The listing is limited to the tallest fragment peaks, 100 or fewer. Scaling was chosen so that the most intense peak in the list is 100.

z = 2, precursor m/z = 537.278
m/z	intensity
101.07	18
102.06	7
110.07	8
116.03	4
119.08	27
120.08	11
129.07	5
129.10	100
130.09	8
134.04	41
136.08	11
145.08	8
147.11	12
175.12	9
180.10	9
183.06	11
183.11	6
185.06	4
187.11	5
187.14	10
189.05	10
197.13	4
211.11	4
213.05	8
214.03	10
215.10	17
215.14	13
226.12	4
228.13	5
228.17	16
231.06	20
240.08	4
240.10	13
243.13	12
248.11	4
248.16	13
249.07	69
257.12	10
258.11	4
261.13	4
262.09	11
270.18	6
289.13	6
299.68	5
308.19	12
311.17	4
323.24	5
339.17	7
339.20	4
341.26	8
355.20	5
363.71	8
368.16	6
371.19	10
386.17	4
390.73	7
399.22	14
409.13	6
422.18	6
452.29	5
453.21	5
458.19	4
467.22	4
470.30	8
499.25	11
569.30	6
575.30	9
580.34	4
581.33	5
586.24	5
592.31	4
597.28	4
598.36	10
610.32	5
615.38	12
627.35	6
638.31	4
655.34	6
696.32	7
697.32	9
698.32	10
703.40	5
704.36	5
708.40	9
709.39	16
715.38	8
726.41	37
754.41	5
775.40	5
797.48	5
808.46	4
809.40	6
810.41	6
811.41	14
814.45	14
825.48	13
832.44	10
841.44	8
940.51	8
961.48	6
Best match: VKLEQQVDD, probability 98%
Calculated monoisotopic mass: 1072.5401 Da; Matched intensity: 36%; Cleavages seen: 7 of 8; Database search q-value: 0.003; Cleavage: one end was not made by the enzyme; Order not fixed by the main ion series: V1-K2
What each peak is:
y2	249.07
y1	134.04
b6	726.41
y2-H2O	231.06
immonium Q	101.07
b2	228.17
b6-NH3	709.39
b7	825.48
internal LEQQ	499.25
b5	598.36
internal LEQ	371.19
b6-H2O	708.40
b3	341.26
b4	470.30
b6²⁺	363.71
b8	940.51
immonium E	102.06
internal EQQ-H2O	368.16
b5-NH3	581.33
b3-H2O	323.24
a7	797.48
b5²⁺	299.68
b4-H2O	452.29
y5-H2O	586.24
b6-NH3²⁺	355.20
y1-H2O	116.03
b7-NH3	808.46
internal EQQ	386.17
y4-H2O	458.19
b5-H2O	580.34

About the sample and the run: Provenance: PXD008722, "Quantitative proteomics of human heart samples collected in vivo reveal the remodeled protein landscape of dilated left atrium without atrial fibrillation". Sample from Homo sapiens. Recorded for this sample: material: right atrium biopsy; clinical group: mitral valve regurgitation; fraction: 6. Proteolytic enzyme: trypsin. Instrument: Q Exactive; fragmentation: HCD.